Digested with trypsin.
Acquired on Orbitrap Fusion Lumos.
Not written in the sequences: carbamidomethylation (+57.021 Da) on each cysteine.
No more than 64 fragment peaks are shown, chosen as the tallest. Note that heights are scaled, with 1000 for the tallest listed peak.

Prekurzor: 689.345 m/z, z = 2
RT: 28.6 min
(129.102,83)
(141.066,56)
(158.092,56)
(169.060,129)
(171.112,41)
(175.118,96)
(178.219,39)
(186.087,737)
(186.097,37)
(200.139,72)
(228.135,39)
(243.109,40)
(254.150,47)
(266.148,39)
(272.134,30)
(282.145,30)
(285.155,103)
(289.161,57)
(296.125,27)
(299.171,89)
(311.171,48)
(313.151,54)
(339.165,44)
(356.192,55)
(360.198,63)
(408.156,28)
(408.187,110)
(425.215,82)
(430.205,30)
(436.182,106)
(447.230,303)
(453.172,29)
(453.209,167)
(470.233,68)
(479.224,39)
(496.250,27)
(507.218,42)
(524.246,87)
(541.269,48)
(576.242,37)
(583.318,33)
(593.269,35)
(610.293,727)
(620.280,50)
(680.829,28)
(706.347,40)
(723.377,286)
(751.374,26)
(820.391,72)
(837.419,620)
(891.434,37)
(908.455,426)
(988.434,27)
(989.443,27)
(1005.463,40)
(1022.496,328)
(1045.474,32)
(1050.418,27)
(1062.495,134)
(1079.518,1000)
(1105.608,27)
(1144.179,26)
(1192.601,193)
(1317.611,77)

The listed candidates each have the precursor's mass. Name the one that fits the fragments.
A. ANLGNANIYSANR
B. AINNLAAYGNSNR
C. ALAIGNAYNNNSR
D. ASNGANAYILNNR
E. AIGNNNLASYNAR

ANLGNANIYSANR, candidate A. Match counts for b and y ions: 16 for A, 4 for B, 1 for C, 2 for D and 7 for E.

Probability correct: 0.99
Assignments: 158.09 a2+; 169.06 b2-NH3+; 171.11 int LG; 175.12 y1+; 186.09 b2+; 200.14 int NL-CO; 228.14 int NL; 243.11 int GNA; 272.13 y2-NH3+; 282.15 b3-NH3+; 285.16 int NLG; 289.16 y2+; 299.17 b3+; 339.17 b4-NH3+; 356.19 b4+; 360.20 y3+; 430.21 y4-NH3+; 436.18 int YSAN; 447.23 y4+; 453.21 b5-NH3+; 470.23 b5+; 524.25 b6-NH3+; 541.27 b6+; 593.27 y5-NH3+; 610.29 y5+; 680.83 precursor-NH3++; 706.35 y6-NH3+; 723.38 y6+; 751.37 b8-NH3+; 820.39 y7-NH3+; 837.42 y7+; 891.43 y8-NH3+; 908.46 y8+; 1022.50 y9+; 1062.50 y10-NH3+; 1079.52 y10+; 1192.60 y11+